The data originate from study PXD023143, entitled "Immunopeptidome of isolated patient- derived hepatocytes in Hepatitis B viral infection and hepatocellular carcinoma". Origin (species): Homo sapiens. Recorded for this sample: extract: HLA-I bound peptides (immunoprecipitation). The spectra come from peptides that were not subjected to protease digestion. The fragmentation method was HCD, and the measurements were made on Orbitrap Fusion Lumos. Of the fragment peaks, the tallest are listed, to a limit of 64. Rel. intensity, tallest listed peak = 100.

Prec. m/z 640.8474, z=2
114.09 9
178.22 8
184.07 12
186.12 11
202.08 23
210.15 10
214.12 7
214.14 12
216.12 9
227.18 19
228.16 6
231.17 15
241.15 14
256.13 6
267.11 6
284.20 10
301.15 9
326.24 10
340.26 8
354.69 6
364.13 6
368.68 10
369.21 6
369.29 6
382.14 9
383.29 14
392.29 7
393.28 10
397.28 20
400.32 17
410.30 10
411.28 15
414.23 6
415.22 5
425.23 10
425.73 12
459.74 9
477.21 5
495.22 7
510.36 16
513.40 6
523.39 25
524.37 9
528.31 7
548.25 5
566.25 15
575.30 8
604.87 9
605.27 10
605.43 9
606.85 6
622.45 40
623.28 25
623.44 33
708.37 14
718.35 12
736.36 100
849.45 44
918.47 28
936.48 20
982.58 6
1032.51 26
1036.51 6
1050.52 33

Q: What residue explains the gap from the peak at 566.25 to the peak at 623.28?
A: The residue mass of glycine (G) is 57.02, which matches the gap of 57.03.

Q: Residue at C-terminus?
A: L/I = leucine or isoleucine.

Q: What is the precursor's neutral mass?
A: Taking the proton mass 1.00728 off the m/z and then multiplying by 2 gives 1279.680 Da.

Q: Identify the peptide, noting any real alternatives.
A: EHDLAGLLSNVL (prob. 0.99)

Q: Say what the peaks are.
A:
ion	m/z
y1-H2O+	114.09
SN-H2O internal	184.07
NV-CO internal	186.12
SN internal	202.08
NV internal	214.12
LL internal	227.18
y2+	231.17
b2+	267.11
GLL internal	284.20
SNV internal	301.15
b3-H2O+	364.13
b7++	368.68
b3+	382.14
y4-H2O+	414.23
y4-NH3+	415.22
b8++	425.23
b9-H2O++	459.74
b4-H2O+	477.21
b4+	495.22
y5-NH3+	528.31
b5-H2O+	548.25
b5+	566.25
b11++	575.30
b6-H2O+	605.27
b6+	623.28
a7+	708.37
b7-H2O+	718.35
b7+	736.36
b8+	849.45
b9-H2O+	918.47
b9+	936.48
b10-H2O+	1032.51
b10+	1050.52

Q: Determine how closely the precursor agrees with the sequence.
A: Calculated m/z 640.8459 implies an error of +2.4 ppm.

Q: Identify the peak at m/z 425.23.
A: It is b8++ at m/z 425.23: the first 8 residues (EHDLAGLL), charge 2+.

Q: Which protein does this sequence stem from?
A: Cyclin-dependent kinase 9 (CDK9, P50750), residues 107 to 118.